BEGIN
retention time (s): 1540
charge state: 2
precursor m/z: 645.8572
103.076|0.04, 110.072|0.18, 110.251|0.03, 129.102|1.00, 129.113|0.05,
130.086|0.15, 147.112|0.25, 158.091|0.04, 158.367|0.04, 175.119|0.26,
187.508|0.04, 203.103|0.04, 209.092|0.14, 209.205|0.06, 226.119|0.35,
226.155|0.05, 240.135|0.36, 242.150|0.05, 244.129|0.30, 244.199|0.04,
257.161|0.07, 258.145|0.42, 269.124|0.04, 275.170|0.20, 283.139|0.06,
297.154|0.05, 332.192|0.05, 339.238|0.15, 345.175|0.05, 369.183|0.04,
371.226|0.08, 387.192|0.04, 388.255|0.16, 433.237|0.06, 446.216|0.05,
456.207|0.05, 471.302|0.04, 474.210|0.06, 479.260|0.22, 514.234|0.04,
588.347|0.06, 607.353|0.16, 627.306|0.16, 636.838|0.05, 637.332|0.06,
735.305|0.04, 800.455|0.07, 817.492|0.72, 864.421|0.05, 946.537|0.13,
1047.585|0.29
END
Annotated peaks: 129.10 -> y1-H2O, 130.09 -> y1-NH3, 147.11 -> y1, 226.12 -> b2-H2O, 244.13 -> b2, 257.16 -> y2-H2O, 258.15 -> y2-NH3, 275.17 -> y2, 339.24 -> PIK internal, 345.18 -> b3, 456.21 -> b4-H2O, 479.26 -> y4, 588.35 -> y10++, 607.35 -> y5, 637.33 -> p-NH3++, 800.46 -> y7-NH3, 817.49 -> y7, 946.54 -> y8, 1047.59 -> y9
Interpretation: DKTEPIKGFQK - 99%
Precursor mass error: +1.5 ppm
Intensity explained: 65%
Backbone bonds with an ion: 8 of 10
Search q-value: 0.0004
Protein match: Lipoamide acyltransferase component of branched-chain alpha-keto acid dehydrogenase complex, mitochondrial (DBT, P11182)
Residues: 251-261
Species: Homo sapiens
Neutral mass: 1289.700 Da

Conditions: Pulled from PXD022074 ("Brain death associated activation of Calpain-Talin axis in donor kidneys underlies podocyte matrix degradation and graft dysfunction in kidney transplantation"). Species: Homo sapiens. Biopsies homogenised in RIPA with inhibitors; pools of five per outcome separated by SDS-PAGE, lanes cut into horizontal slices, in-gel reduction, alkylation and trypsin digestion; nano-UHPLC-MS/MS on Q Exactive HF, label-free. Recorded for this sample: run type: fraction series; material: kidney cortex biopsy, pooled; fraction: gel slice 13. Digestion enzyme: trypsin. The instrument in this experiment was Q Exactive HF.